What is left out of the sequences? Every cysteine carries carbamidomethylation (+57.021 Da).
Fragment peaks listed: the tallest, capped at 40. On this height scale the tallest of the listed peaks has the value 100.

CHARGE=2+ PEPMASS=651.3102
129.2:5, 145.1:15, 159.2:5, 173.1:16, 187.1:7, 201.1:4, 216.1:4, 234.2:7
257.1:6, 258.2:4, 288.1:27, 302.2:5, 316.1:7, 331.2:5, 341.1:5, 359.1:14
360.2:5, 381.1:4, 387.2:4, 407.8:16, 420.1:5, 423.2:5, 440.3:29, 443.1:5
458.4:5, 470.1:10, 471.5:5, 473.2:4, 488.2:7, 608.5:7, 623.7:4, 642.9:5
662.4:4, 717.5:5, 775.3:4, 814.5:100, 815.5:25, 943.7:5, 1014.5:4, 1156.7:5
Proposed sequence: TADAEPGGYPPRA
Confidence: 99%
Elemental formula: C56H84N16O20
Precursor error: +0.8 ppm
Bonds covered: 5 of 12
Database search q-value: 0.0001
Observed mass: 1300.606 Da
Order taken from the database: T1-A2, P6-Y9, P10-A13
Peaks accounted for: 440.3 is y4; 814.5 is y8; 407.8 is y8²⁺; 1014.5 is y10; 173.1 is b2; 288.1 is b3; 359.1 is b4; 488.2 is b5; 423.2 is y4-NH3; 341.1 is b4-H2O; 470.1 is b5-H2O; 145.1 is a2; 331.2 is a4; 815.5 is y8 M+1

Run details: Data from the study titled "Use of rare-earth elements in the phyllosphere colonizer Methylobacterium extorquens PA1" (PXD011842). The sample analysed here came from Methylorubrum extorquens PA1. Recorded for this sample: strain: PA1; material: bacterial cells; setting: in planta (Arabidopsis thaliana phyllosphere). enzyme=trypsin. The spectra come from Orbitrap Fusion, and fragmentation was by HCD. Fragment tolerance: 0.5 m/z.